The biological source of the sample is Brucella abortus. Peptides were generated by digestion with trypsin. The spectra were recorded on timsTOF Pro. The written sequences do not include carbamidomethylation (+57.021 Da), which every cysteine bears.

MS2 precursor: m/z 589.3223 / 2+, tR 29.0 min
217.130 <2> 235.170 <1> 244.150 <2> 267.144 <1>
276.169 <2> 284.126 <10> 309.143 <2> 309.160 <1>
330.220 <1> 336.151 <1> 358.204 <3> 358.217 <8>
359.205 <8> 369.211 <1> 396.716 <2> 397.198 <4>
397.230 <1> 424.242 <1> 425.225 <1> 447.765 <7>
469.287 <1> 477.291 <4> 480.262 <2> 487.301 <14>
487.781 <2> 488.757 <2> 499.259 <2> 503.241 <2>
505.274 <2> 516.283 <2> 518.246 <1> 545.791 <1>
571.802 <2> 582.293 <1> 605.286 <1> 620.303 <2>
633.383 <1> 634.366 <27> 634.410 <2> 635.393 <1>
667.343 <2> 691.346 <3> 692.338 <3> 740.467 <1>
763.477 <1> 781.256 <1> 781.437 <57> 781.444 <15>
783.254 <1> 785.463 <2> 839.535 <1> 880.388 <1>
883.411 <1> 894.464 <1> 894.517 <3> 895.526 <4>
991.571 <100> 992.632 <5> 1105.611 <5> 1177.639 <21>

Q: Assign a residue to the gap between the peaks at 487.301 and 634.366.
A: Measured gap 147.065 versus residue mass 147.068: a match to phenylalanine (F).

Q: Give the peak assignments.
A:
359.205: y3 +PSR
487.301: y4 +K
634.366: y5 +F
781.437: y6 +F
894.517: y7 +I
447.765: y7++
991.571: y8 +P
284.126: b3 +ADP
691.346: b6 +IFF
469.287: y4-H2O
487.781: y8-NH3++
1177.639: prec
276.169: internal FK

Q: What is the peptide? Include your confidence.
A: ADPIFFKPSR
Reliability: almost certain, 99%
Other contenders: none close